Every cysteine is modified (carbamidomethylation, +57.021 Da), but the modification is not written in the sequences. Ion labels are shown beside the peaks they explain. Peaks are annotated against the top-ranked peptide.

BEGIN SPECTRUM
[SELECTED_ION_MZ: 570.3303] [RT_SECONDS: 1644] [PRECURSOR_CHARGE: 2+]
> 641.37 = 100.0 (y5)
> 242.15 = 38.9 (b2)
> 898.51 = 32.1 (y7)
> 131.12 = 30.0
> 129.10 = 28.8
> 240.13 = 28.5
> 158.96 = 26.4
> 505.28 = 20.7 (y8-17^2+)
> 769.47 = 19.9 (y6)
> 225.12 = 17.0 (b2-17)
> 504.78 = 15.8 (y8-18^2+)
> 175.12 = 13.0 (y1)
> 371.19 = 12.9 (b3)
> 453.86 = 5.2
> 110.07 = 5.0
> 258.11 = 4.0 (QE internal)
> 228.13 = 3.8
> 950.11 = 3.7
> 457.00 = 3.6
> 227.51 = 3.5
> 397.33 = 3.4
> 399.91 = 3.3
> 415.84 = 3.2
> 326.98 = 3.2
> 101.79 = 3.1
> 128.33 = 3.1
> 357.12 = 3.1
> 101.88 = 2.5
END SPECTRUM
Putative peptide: LQEKPQIQR (prob. 98%)
PTMs: none
Formula: C49H86N16O15
Monoisotopic mass: 1138.6459 Da
Explained intensity: 63%
Bond coverage: 4 of 8
From protein: Pregnancy zone protein-like (PZP, A0ABI7YCX2)
Position in protein: 1408-1416
Protein's organism: Felis catus

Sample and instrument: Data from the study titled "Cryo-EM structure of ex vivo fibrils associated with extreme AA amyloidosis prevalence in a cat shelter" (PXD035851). Source organism: Felis catus. Protein digestion was performed with trypsin. Data were collected with HCD fragmentation on Q Exactive.